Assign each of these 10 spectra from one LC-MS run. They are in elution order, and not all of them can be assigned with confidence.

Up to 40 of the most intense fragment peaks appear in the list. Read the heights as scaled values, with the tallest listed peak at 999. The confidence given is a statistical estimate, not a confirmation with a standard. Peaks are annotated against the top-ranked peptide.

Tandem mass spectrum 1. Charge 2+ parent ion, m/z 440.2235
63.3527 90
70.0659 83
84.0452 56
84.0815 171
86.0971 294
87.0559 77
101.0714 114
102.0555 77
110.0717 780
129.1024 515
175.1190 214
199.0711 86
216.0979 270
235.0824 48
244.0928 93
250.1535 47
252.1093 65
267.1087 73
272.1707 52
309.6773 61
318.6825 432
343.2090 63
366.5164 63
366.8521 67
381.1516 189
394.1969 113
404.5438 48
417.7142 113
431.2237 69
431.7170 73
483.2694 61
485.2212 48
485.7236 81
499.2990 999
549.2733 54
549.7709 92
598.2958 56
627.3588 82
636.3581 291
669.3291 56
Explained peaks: none made
Best match: unknown

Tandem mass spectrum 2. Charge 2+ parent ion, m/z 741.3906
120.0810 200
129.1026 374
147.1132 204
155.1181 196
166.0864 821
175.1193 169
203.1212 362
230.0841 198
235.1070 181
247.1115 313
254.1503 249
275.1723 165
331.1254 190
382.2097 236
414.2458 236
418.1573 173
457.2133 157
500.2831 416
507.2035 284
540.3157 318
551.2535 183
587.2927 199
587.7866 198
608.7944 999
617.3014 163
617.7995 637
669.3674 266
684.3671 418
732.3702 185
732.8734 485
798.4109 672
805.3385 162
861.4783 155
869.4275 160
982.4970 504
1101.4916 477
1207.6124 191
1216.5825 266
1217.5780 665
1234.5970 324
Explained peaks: {"y1-H2O": 129.1026, "y1": 147.1132, "y2": 275.1723, "b3": 457.2133, "y4": 500.2831, "b5": 669.3674, "y6": 684.3671, "precursor-NH3 2+": 732.8734, "b6": 798.4109, "b8": 982.4970, "b10": 1207.6124}
Best match: [Carbamidomethyl]-RQDLVEPSPQQK (possible, 45%); or RQD[Carbamidomethyl]LVEPSPQQK (unlikely, 20%)
The doubt is over which residue is modified.

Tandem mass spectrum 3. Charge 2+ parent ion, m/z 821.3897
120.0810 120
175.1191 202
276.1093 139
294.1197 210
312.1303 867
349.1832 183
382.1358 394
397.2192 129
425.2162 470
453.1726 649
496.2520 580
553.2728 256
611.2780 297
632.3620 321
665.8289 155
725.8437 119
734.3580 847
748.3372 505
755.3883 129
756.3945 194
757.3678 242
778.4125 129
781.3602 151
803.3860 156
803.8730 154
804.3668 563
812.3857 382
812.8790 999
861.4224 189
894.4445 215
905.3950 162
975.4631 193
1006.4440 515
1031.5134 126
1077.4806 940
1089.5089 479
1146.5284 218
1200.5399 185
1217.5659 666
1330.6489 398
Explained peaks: {"imm F": 120.0810, "y1": 175.1191, "b3-H2O": 294.1197, "b3": 312.1303, "y3": 349.1832, "a4": 397.2192, "b4": 425.2162, "y4": 496.2520, "b5": 553.2728, "y5": 611.2780, "y11 2+": 665.8289, "y12-NH3 2+": 725.8437, "y12 2+": 734.3580, "y6": 748.3372, "b7": 781.3602, "precursor-H2O 2+": 812.3857, "precursor-NH3 2+": 812.8790, "y7": 861.4224, "b8": 894.4445, "y8": 975.4631, "y9": 1089.5089, "b10": 1146.5284, "y10-NH3": 1200.5399, "y10": 1217.5659, "y11": 1330.6489}
Best match: SSHLQNNIHDFSSR (confident, 99%)
Elemental formula: C68H104N24O24
Calculated monoisotopic mass: 1640.7655 Da
Cleavage: one end was not made by the enzyme
Order taken from the database: none

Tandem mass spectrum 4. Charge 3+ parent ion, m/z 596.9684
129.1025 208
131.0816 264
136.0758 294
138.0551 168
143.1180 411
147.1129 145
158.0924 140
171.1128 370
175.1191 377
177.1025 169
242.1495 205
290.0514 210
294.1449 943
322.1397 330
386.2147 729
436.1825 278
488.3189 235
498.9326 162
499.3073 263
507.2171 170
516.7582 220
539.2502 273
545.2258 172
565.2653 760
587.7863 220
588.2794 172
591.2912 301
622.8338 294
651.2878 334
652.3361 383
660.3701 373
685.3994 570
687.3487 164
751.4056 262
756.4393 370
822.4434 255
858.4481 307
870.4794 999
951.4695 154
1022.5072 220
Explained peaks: {"y1-NH3": 158.0924, "y1": 175.1191, "y4": 488.3189, "b5": 545.2258, "b10 2+": 565.2653, "precursor-NH3 3+": 591.2912, "y11 2+": 622.8338, "b12 2+": 651.2878, "y6": 660.3701, "y12 2+": 687.3487}
Best match: RGSDEARLEN[Deamidated]GDISLR (probable, 85%)
Elemental formula: C71H121N25O29
Calculated monoisotopic mass: 1787.8762 Da
Order taken from the database: R1-D4, A6-N10, G11-D12, I13-L15

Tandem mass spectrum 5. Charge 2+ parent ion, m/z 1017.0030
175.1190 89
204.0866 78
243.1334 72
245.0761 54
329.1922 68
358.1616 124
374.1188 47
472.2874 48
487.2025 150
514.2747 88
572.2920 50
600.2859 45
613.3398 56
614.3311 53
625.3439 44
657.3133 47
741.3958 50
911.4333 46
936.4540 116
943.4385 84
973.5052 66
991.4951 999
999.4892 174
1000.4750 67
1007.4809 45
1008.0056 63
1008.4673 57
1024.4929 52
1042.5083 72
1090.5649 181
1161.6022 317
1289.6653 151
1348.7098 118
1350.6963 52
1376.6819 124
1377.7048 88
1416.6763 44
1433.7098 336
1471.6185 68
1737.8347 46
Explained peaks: none made
Best match: no confident match

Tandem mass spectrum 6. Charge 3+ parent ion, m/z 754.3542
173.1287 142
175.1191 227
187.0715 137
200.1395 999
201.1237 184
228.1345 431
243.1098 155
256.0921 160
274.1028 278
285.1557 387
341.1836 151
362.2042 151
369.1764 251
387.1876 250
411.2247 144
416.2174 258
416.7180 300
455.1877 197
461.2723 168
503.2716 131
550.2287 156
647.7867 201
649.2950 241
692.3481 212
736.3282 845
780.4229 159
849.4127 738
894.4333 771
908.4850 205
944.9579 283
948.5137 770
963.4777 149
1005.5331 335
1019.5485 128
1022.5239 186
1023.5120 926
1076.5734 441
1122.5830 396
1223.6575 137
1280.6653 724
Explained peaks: {"y1": 175.1191, "b2": 187.0715, "int(GGQ)": 243.1098, "int(ADTV)": 387.1876, "b5-H2O": 455.1877, "y4": 550.2287, "b13-H2O 2+": 647.7867, "y5": 649.2950, "y6": 736.3282, "y7": 849.4127, "y16 2+": 894.4333, "y17 2+": 944.9579}
Best match: EGGQTPSRPDADTVLSVDEMR as its M+1 isotope (probable, 90%)
Elemental formula: C91H150N28O37S
Calculated monoisotopic mass: 2259.0437 Da
Order taken from the database: E1-G2, G3-Q4, P6-V14, D18-M20

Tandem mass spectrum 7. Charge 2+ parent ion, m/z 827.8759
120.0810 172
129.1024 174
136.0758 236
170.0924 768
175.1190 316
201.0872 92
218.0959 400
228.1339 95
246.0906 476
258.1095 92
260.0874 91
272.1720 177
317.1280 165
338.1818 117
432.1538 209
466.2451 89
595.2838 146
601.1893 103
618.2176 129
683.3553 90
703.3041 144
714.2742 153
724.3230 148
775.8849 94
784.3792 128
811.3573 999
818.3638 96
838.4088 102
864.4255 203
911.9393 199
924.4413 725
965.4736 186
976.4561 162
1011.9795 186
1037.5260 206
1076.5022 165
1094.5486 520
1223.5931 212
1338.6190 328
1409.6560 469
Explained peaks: {"imm Y": 136.0758, "y1": 175.1190, "a2": 218.0959, "b2": 246.0906, "int(EQ)": 258.1095, "b3": 317.1280, "y2": 338.1818, "b4": 432.1538, "y3": 466.2451, "y4": 595.2838, "b6": 618.2176, "y5": 724.3230, "y6": 811.3573, "y7": 924.4413, "y8": 1037.5260, "y9": 1094.5486, "y10": 1223.5931, "y11": 1338.6190, "y12": 1409.6560}
Best match: [Carbamidomethyl]-GMADEGLISEEQYR (possible, 50%); or GM[Carbamidomethyl]ADEGLISEEQYR (unlikely, 20%)
The doubt is over which residue is modified.

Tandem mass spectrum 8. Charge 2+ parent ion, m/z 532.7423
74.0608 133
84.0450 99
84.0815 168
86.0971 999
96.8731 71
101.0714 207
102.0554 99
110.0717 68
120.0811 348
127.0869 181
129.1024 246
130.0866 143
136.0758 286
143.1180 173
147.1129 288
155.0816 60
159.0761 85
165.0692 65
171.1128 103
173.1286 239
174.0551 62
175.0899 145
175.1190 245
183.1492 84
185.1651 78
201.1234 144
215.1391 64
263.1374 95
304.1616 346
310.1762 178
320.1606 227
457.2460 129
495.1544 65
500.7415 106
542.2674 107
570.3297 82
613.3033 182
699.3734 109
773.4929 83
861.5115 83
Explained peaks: {"imm E-H2O": 84.0450, "imm K-NH3": 84.0815, "imm L/I": 86.0971, "imm E": 102.0554, "imm F": 120.0811, "y1-H2O": 129.1024, "y1-NH3": 130.0866, "imm Y": 136.0758, "y1": 147.1129, "y2": 310.1762, "y3": 457.2460, "b3": 495.1544, "precursor-CH4SO 2+": 500.7415, "y4": 570.3297, "y5": 699.3734}
Best match: M[Oxidation]W[Dioxidation]EIFYK (probable, 90%)
Elemental formula: C51H69N9O14S
Calculated monoisotopic mass: 1063.4685 Da
Order taken from the database: M1-W2

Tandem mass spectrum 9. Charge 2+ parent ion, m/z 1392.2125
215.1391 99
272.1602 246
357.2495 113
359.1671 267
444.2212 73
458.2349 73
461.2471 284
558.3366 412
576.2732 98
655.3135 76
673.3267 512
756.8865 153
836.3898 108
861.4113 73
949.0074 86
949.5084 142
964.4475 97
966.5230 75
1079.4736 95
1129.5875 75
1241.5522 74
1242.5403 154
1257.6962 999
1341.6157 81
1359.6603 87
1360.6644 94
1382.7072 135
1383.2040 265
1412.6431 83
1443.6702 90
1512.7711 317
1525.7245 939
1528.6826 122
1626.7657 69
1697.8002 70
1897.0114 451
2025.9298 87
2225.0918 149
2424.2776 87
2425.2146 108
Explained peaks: {"b3": 359.1671, "b4": 458.2349, "y6": 558.3366, "y13": 1257.6962, "precursor-H2O 2+": 1382.7072, "precursor-NH3 2+": 1383.2040, "b15": 1525.7245, "b22": 2225.0918, "y25": 2424.2776}
Best match: RSDVPVVSNPSSNADPAAVVFDAIGAAR as its M+1 isotope (possible, 60%)

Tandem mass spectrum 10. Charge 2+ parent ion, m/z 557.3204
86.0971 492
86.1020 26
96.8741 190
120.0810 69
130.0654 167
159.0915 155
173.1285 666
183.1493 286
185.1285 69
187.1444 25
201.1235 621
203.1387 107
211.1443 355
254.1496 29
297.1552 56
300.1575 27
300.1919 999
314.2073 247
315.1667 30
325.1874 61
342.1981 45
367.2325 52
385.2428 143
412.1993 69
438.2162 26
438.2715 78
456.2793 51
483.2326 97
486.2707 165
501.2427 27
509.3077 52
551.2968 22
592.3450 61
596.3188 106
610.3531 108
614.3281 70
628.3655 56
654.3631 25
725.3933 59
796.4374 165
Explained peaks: {"imm L/I": 86.0971, "imm W": 159.0915, "a2": 173.1285, "int(PL-CO)": 183.1493, "y2-H2O": 185.1285, "b2": 201.1235, "y2": 203.1387, "int(PL)": 211.1443, "y3": 300.1919, "b3": 314.2073, "int(AAAT)": 315.1667, "b4-H2O": 367.2325, "b4": 385.2428, "b5-H2O": 438.2715, "b5": 456.2793, "y4": 486.2707, "b6-H2O": 509.3077, "b7-H2O": 610.3531, "b7": 628.3655, "b8-H2O": 796.4374}
Best match: SLLAAATWPLA (confident, 99%)
Elemental formula: C53H84N12O14
Calculated monoisotopic mass: 1112.6230 Da
Cleavage: one end was not made by the enzyme
Order taken from the database: S1-L2, A6-T7, L10-A11

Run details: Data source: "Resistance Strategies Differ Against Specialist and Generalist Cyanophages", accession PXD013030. Sample details: organism: Synechococcus; treatment: cyanophage infection. The digestion used trypsin. The measurements used Q Exactive as the mass spectrometer and HCD for fragmentation.